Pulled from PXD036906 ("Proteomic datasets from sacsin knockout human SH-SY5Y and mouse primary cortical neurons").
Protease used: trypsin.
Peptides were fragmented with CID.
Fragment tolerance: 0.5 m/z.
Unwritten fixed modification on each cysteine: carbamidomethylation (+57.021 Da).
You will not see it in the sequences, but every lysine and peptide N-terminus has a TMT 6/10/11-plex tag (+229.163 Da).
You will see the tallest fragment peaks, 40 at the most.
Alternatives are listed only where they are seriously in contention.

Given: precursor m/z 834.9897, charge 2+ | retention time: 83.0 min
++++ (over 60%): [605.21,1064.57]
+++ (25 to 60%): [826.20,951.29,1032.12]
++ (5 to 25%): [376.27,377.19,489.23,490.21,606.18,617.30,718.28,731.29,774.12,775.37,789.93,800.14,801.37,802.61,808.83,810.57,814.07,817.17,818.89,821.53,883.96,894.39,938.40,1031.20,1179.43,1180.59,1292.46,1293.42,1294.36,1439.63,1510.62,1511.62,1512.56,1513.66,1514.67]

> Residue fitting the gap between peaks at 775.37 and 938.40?
Measured gap 163.03 versus residue mass 163.06: a match to tyrosine (Y).

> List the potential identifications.
  FLDIGYNQLK (99%)

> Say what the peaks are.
{"b3": 605.21, "y7": 1064.57, "p-18^2": 826.20, "y6": 951.29, "b4": 718.28, "b9": 1293.42, "y8": 1179.43, "y1": 376.27, "b3 13C": 606.18, "b6": 938.40, "y9": 1292.46, "y4": 731.29, "b2": 490.21, "y5": 894.39, "b5": 775.37, "y3": 617.30, "y2": 489.23, "b9 13C": 1294.36}

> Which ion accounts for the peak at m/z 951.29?
The peak at m/z 951.29 is y6: the last 6 residues (GYNQLK), charge 1+.